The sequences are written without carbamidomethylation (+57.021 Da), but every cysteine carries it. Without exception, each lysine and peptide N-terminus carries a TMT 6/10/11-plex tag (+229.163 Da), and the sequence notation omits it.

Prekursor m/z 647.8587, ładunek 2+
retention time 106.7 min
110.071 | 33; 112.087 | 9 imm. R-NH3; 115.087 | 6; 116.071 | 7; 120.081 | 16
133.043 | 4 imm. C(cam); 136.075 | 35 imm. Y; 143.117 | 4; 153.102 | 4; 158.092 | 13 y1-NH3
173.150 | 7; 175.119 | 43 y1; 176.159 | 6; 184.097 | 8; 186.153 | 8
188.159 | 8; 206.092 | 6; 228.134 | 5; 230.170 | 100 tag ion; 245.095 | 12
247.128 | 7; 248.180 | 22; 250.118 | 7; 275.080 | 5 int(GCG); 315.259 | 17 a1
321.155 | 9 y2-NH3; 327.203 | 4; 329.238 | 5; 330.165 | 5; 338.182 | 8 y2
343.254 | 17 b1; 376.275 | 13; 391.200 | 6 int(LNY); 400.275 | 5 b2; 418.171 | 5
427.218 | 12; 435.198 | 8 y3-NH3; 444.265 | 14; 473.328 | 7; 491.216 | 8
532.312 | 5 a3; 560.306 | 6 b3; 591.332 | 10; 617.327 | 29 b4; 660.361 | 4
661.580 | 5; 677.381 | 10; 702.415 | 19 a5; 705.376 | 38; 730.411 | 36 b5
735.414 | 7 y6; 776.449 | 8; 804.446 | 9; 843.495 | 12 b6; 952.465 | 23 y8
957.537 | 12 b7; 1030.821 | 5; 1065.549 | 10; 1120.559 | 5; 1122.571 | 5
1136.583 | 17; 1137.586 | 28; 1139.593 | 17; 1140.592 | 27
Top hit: LGCGILNYR, 99%
Modifications: only the fixed ones
Chemical formula: C54[13C]4H96N15[15N]O15S
Monoisotopic mass: 1293.7066 Da
Backbone bonds with an ion: 8 of 8
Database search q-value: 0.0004
Taxon: Mus musculus
Precursor neutral mass: 1293.703 Da
Stretches of unproven order: none

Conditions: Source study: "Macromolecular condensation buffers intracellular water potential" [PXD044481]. organism=Mus musculus. Experimental condition: material: primary lung fibroblasts; tmt channels: control, hypoosmotic, hyperosmotic, low temperature, high temperature (duplicates) mixed in one run. Proteins were proteolysed with trypsin. The peptide ions were fragmented by HCD; the mass spectrometer was Q Exactive.